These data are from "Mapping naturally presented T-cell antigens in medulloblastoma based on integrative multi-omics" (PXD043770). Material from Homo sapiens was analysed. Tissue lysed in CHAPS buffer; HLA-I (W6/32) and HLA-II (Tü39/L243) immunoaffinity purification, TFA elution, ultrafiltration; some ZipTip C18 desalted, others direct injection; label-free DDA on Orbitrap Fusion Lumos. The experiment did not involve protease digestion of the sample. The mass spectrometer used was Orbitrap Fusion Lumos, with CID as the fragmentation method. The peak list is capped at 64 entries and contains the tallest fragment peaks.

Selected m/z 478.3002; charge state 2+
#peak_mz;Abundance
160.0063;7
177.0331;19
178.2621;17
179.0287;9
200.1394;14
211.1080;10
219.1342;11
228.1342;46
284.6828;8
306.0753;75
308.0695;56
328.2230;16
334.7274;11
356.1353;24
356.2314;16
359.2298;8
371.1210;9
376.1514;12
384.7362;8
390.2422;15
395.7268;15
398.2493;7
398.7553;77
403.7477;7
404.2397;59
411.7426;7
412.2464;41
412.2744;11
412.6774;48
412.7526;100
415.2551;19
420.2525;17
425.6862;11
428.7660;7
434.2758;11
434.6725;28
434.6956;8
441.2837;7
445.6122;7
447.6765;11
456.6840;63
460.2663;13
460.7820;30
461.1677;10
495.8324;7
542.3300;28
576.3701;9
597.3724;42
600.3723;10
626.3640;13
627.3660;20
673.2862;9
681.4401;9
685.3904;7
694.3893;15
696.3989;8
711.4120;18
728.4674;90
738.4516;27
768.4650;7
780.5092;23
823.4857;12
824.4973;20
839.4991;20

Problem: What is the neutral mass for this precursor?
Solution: Applying (m/z − 1.00728) × 2 yields 954.586 Da.

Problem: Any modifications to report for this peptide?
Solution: No.

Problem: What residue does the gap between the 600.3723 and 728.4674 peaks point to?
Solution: Between the peaks lies a gap of 128.0951, matching lysine (K), for which the residue mass is 128.0950.

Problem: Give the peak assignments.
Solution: 359.2298 (y3 +NII) | 600.3723 (y5 +LQ) | 728.4674 (y6 +K) | 428.7660 (y7^2 +Q) | 228.1342 (b2 +VQ) | 356.2314 (b3 +K) | 597.3724 (b5 +LQ) | 711.4120 (b6 +N) | 824.4973 (b7 +I) | 412.7526 (b7^2) | 839.4991 (y7-NH3) | 420.2525 (y7-NH3^2) | 211.1080 (b2-NH3) | 694.3893 (b6-NH3) | 403.7477 (b7-H2O^2) | 404.2397 (b7-NH3^2) | 200.1394 (a2)

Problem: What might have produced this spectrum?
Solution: VQKLQNII, high, 99%

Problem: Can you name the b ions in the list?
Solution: b2, b3, b5, b6 and b7.

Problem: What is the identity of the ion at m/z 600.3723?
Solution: At m/z 600.3723: y5, corresponding to the last 5 residues (LQNII), charge 1+.

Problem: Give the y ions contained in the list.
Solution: y3, y5, y6 and y7.